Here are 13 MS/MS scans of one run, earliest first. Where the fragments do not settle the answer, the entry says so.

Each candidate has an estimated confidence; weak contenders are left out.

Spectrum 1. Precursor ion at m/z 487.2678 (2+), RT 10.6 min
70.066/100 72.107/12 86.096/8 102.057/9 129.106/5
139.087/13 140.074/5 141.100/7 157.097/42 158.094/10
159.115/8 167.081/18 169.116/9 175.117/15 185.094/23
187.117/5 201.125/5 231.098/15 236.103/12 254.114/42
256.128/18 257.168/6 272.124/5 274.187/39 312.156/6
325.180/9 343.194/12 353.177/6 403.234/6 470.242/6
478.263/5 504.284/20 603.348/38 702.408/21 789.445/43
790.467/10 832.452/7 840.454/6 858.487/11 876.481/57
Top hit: PSSVVTEVR
ID confidence: 0.99
Calculated monoisotopic mass: 972.5240 Da; Source protein: Ornithine aminotransferase, mitochondrial (410582, A0A7M7IW91)
Assigned peaks: 70.066 (Imm-P), 102.057 (Imm-E), 157.097 (a_2), 158.094 (y_1-NH3), 167.081 (b_2-H2O), 175.117 (y_1), 185.094 (b_2), 201.125 (VT internal), 231.098 (TE internal), 254.114 (b_3-H2O), 257.168 (y_2-NH3), 272.124 (b_3), 274.187 (y_2), 343.194 (y_6-NH3++), 353.177 (b_4-H2O), 403.234 (y_3), 478.263 (p-H2O++), 504.284 (y_4), 603.348 (y_5), 702.408 (y_6), 789.445 (y_7), 858.487 (y_8-H2O), 876.481 (y_8)

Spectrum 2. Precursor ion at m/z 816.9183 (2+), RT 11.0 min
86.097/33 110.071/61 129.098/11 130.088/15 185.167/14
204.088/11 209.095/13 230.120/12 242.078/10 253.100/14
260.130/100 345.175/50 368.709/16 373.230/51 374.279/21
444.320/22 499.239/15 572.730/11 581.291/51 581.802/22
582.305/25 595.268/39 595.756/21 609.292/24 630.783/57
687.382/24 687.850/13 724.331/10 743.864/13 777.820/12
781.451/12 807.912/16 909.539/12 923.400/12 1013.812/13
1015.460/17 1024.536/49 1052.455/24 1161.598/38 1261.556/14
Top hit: GSDLVHDQAEHALLK
ID confidence: 0.99
Calculated monoisotopic mass: 1631.8267 Da; Source protein: Tektin (411725, A0A7M7R7A9)
Assigned peaks: 86.097 (Imm-L/I), 110.071 (Imm-H), 129.098 (y_1-H2O), 130.088 (y_1-NH3), 242.078 (b_3-H2O), 444.320 (y_4), 581.291 (y_10++), 581.802 (y_10++ 13C), 582.305 (y_10++ 13C2), 595.268 (b_11++), 609.292 (b_6), 630.783 (b_12++), 687.382 (y_12++), 724.331 (b_7), 743.864 (b_14++), 781.451 (y_7), 807.912 (p-H2O++), 909.539 (y_8), 923.400 (b_9), 1024.536 (y_9), 1052.455 (b_10), 1161.598 (y_10)

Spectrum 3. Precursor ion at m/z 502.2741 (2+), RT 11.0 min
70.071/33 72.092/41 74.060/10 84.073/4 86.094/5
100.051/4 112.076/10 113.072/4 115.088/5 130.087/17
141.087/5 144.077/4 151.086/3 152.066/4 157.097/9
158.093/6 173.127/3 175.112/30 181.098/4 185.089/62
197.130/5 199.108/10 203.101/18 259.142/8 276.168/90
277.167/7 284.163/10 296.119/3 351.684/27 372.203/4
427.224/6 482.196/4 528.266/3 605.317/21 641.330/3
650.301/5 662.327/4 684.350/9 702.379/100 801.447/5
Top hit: TTVPTLDTR
ID confidence: 0.99
Calculated monoisotopic mass: 1002.5346 Da; Source protein: 33 kDa inner dynein arm light chain, axonemal (551085, A0A7M7R977)
Assigned peaks: 74.060 (a_1), 86.094 (Imm-L/I), 158.093 (y_1-NH3), 175.112 (y_1), 181.098 (PT-H2O internal), 185.089 (b_2-H2O), 197.130 (VP internal), 199.108 (PT internal), 203.101 (b_2), 259.142 (y_2-NH3), 276.168 (y_2), 277.167 (y_2 13C), 284.163 (b_3-H2O), 351.684 (y_6++), 528.266 (PTLDT internal), 605.317 (y_5), 684.350 (y_6-H2O), 702.379 (y_6), 801.447 (y_7)

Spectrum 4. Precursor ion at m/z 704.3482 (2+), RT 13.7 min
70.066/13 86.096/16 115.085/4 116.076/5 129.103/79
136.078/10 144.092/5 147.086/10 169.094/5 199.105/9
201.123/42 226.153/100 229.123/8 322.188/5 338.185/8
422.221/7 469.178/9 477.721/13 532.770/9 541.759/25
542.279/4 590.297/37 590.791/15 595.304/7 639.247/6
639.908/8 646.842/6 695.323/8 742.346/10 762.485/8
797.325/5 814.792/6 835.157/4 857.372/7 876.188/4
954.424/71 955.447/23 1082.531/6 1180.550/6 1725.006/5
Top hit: DLPKPDFQEYR
ID confidence: 0.99
Calculated monoisotopic mass: 1406.6830 Da; Source protein: Cytochrome b-c1 complex subunit Rieske, mitochondrial (725527, A0A7M7IJU8)
Assigned peaks: 70.066 (Imm-P), 86.096 (Imm-L/I), 136.078 (Imm-Y), 201.123 (a_2), 226.153 (PK internal), 229.123 (b_2), 338.185 (y_2), 477.721 (y_7++), 532.770 (y_8-H2O++), 541.759 (y_8++), 590.297 (y_9++), 590.791 (y_9++ 13C), 595.304 (y_4), 646.842 (y_10++), 695.323 (p-H2O++), 742.346 (y_5), 857.372 (y_6), 954.424 (y_7), 1082.531 (y_8)

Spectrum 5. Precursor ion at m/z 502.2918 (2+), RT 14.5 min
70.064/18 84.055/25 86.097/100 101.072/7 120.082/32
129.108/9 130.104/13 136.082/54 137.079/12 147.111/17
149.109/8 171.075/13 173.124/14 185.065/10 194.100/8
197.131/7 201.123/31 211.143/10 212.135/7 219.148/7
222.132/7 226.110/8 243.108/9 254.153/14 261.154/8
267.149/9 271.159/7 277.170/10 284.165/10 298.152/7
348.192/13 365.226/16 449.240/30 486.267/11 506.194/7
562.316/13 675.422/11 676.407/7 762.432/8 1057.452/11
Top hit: GALSIITSNK
ID confidence: 0.99
Calculated monoisotopic mass: 1002.5710 Da; Source protein: Aspartate aminotransferase (412675, A0A7M7R6C8)
Assigned peaks: 86.097 (Imm-L/I), 101.072 (a_2), 147.111 (y_1), 261.154 (y_2), 348.192 (y_3), 449.240 (y_4), 562.316 (y_5), 675.422 (y_6), 762.432 (y_7)

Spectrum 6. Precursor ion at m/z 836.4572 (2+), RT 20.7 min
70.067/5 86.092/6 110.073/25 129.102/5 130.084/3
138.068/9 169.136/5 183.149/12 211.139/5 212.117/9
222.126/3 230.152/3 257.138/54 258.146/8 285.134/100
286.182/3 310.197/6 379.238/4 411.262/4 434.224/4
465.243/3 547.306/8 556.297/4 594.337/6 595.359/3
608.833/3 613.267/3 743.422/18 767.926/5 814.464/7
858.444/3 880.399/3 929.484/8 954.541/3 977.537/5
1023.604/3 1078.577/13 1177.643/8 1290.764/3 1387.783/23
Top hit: HFPLVTYAPVISAEK
ID confidence: 0.99
Calculated monoisotopic mass: 1670.9032 Da
Assigned peaks: 70.067 (Imm-P), 110.073 (Imm-H), 129.102 (y_1-H2O), 130.084 (y_1-NH3), 183.149 (PL-CO internal), 211.139 (PL internal), 257.138 (a_2), 258.146 (y_2-H2O), 285.134 (b_2), 411.262 (PLVT internal), 434.224 (y_4), 465.243 (b_8++), 547.306 (y_5), 594.337 (b_5), 743.422 (y_7), 767.926 (y_14++), 814.464 (y_8), 858.444 (b_7), 929.484 (b_8), 977.537 (y_9), 1078.577 (y_10), 1177.643 (y_11), 1387.783 (y_13)

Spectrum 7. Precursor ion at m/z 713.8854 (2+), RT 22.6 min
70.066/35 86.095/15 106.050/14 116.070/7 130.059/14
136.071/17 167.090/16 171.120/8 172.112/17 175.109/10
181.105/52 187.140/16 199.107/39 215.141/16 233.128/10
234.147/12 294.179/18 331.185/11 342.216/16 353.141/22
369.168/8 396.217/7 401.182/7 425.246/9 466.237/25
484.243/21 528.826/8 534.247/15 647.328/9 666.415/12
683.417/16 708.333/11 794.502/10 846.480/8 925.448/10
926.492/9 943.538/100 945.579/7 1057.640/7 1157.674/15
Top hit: GDPTLPYPANLLR
ID confidence: 0.90
Calculated monoisotopic mass: 1425.7616 Da; Source protein: Amine oxidase (LOC725007, A0A7M7IS24)
Assigned peaks: 70.066 (Imm-P), 86.095 (Imm-L/I), 199.107 (PT internal), 215.141 (TL internal), 342.216 (y_6++), 353.141 (b_4-H2O), 466.237 (b_5-H2O), 484.243 (b_5), 528.826 (y_9++), 683.417 (y_6), 846.480 (y_7), 943.538 (y_8), 1157.674 (y_10)

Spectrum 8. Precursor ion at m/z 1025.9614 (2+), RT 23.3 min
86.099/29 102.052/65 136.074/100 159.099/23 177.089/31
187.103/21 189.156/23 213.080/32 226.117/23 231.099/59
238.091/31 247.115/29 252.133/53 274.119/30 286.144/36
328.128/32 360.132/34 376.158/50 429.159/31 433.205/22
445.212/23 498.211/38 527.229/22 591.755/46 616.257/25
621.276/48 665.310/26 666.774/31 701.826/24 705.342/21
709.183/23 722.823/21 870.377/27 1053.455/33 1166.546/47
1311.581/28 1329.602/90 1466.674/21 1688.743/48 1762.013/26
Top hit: ERYGDFLGDIYTEESVSA
ID confidence: 0.90
Calculated monoisotopic mass: 2049.9167 Da
Assigned peaks: 86.099 (Imm-L/I), 102.052 (a_1), 136.074 (Imm-Y), 177.089 (y_2), 231.099 (TE internal), 286.144 (b_2), 433.205 (GDFL internal), 527.229 (b_9++), 621.276 (b_5), 665.310 (b_11++), 1053.455 (b_9), 1166.546 (b_10), 1311.581 (b_11-H2O), 1329.602 (b_11), 1688.743 (b_14)

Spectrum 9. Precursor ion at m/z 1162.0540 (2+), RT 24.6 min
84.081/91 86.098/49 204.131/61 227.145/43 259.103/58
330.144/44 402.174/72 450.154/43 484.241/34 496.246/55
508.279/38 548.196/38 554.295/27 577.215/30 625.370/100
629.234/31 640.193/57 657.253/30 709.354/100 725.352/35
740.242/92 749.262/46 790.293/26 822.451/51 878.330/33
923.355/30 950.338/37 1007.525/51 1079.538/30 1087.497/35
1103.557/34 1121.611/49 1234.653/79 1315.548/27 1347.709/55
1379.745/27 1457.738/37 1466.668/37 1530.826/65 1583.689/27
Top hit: SGGQTDEDSVINLNAIVNYEGK
ID confidence: 0.90
Calculated monoisotopic mass: 2322.0975 Da; Source protein: Fructose-bisphosphate aldolase (LOC725455, A0A7M7MTN4)
Assigned peaks: 84.081 (Imm-K-NH3), 86.098 (Imm-L/I), 204.131 (y_2), 330.144 (b_4), 496.246 (y_4), 657.253 (b_7-H2O), 709.354 (y_6), 790.293 (b_8), 822.451 (y_7), 1007.525 (y_9), 1234.653 (y_11)

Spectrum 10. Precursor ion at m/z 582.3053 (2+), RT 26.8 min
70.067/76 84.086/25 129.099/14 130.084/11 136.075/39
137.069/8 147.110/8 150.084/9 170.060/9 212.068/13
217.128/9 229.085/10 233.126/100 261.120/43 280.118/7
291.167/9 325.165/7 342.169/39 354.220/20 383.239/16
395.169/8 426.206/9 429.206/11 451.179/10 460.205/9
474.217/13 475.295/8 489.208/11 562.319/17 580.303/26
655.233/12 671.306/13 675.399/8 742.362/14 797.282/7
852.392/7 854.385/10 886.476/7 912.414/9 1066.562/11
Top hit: PYNNLSSLQK
ID confidence: 0.99
Calculated monoisotopic mass: 1162.5982 Da; Source protein: Ornithine aminotransferase, mitochondrial (410582, A0A7M7IW91)
Assigned peaks: 70.067 (Imm-P), 129.099 (y_1-H2O), 130.084 (y_1-NH3), 136.075 (Imm-Y), 147.110 (y_1), 233.126 (a_2), 261.120 (b_2), 429.206 (NNLS internal), 475.295 (y_4), 489.208 (b_4), 562.319 (y_5), 671.306 (b_6-H2O), 675.399 (y_6), 886.476 (y_8-NH3), 1066.562 (y_9)

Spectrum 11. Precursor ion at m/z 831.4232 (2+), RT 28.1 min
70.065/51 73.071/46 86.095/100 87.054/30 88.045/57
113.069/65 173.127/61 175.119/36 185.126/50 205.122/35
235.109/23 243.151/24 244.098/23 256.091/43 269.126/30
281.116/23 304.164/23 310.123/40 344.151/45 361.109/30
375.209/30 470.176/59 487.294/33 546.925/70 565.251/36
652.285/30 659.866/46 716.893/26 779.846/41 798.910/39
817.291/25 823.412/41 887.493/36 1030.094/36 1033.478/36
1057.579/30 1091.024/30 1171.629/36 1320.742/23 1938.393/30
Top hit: DDLFNGIIKDLNER
ID confidence: 0.90
Calculated monoisotopic mass: 1660.8420 Da; Source protein: Uncharacterized protein LOC100578562 (100578562, A0A7M7G9M4)
Assigned peaks: 86.095 (Imm-L/I), 87.054 (Imm-N), 175.119 (y_1), 304.164 (y_2), 344.151 (b_3), 375.209 (LFN internal), 659.866 (y_11++), 887.493 (y_7), 1057.579 (y_9), 1171.629 (y_10)

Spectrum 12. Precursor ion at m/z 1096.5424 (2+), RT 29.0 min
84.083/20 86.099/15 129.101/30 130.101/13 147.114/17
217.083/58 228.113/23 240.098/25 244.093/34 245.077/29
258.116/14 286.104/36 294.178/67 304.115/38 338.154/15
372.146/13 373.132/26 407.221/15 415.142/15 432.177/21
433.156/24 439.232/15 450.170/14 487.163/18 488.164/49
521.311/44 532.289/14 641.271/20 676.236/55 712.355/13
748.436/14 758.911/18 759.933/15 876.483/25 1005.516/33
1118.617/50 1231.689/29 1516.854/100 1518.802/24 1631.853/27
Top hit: STN(deam)EQDPSTLLEQNLNIFK
ID confidence: 0.95
Calculated monoisotopic mass: 2191.0645 Da; Source protein: L-lactate dehydrogenase A-like 6A (411189, A0A7M7R5B5)
Assigned peaks: 84.083 (Imm-K-NH3), 86.099 (Imm-L/I), 129.101 (y_1-H2O), 147.114 (y_1), 217.083 (TN(deam) internal), 244.093 (QD internal), 245.077 (N(deam)E internal), 286.104 (b_3-H2O), 294.178 (y_2), 304.115 (b_3), 372.146 (EQN internal), 373.132 (N(deam)EQ internal), 415.142 (b_4-H2O), 433.156 (b_4), 488.164 (N(deam)EQD internal), 521.311 (y_4), 676.236 (b_6), 748.436 (y_6), 758.911 (y_13++), 876.483 (y_7), 1005.516 (y_8), 1118.617 (y_9), 1231.689 (y_10), 1516.854 (y_13), 1631.853 (y_14)

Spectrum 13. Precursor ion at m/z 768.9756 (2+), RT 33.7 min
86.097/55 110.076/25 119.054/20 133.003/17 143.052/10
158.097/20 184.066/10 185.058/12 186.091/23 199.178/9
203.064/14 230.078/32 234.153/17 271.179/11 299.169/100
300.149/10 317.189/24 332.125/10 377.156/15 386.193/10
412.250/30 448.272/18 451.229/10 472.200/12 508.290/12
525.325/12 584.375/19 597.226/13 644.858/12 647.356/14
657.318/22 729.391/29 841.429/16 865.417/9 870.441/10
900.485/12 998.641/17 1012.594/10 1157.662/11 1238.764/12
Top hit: NAIILSDLLPNIIK
ID confidence: 0.70
Assigned peaks: 86.097 (Imm-L/I), 186.091 (b_2), 271.179 (a_3), 299.169 (b_3), 412.250 (b_4), 525.325 (b_5), 584.375 (y_5), 1012.594 (y_9), 1238.764 (y_11)

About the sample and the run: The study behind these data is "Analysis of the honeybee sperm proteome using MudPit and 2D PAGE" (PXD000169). Species sampled: Apis mellifera. Experimental condition: material: sperm; time: adult male, 2-3 weeks after emergence; method: MudPIT, strong cation exchange then C18, Agilent QTOF. The peptides come from proteins digested with trypsin.